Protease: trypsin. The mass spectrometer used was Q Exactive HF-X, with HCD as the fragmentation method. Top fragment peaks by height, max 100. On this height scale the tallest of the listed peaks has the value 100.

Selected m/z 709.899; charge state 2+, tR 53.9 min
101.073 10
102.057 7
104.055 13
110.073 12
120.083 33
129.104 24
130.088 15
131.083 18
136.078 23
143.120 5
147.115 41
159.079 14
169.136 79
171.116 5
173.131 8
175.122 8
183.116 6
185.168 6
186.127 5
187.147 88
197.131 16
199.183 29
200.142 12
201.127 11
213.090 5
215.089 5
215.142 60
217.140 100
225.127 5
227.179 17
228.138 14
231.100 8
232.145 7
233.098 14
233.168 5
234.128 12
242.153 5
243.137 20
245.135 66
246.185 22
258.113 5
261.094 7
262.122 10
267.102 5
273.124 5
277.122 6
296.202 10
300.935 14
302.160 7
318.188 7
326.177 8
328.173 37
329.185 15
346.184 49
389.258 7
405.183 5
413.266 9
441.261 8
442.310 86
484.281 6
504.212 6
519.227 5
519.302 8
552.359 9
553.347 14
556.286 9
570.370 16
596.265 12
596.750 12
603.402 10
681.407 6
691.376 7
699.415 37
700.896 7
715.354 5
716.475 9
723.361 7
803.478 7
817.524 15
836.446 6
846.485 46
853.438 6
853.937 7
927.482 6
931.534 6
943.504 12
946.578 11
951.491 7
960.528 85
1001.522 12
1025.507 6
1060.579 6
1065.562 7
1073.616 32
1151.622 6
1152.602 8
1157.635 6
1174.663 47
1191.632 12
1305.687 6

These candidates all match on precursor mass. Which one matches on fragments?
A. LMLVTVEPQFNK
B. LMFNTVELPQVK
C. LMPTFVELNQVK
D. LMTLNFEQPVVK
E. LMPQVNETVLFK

D - LMTLNFEQPVVK. Counting the matched b and y ions gives 4 for A, 5 for B, 5 for C, 11 for D and 4 for E.

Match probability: 99%
Identified fragments:
147.115  y(1)
246.185  y(2)
442.310  y(4)
570.370  y(5)
699.415  y(6)
846.485  y(7)
960.528  y(8)
1073.616  y(9)
1174.663  y(10)
245.135  b(2)
346.184  b(3)
129.104  y(1)-18
130.088  y(1)-17
553.347  y(5)-17
681.407  y(6)-18
943.504  y(8)-17
1157.635  y(10)-17
328.173  b(3)-18
441.261  b(4)-18
556.286  b(5)-17
217.140  a(2)
318.188  a(3)
700.896  parent-18^2
169.136  internal-PV-28
187.147  internal-TL-28
197.131  internal-PV
200.142  internal-LN-28
215.089  internal-MT-18
215.142  internal-TL
228.138  internal-LN
233.098  internal-MT
234.128  internal-NF-28
258.113  internal-EQ
262.122  internal-NF
277.122  internal-FE
296.202  internal-PVV
329.185  internal-TLN
405.183  internal-FEQ
519.227  internal-NFEQ
101.073  imm(Q)
102.057  imm(E)
104.055  imm(M)
120.083  imm(F)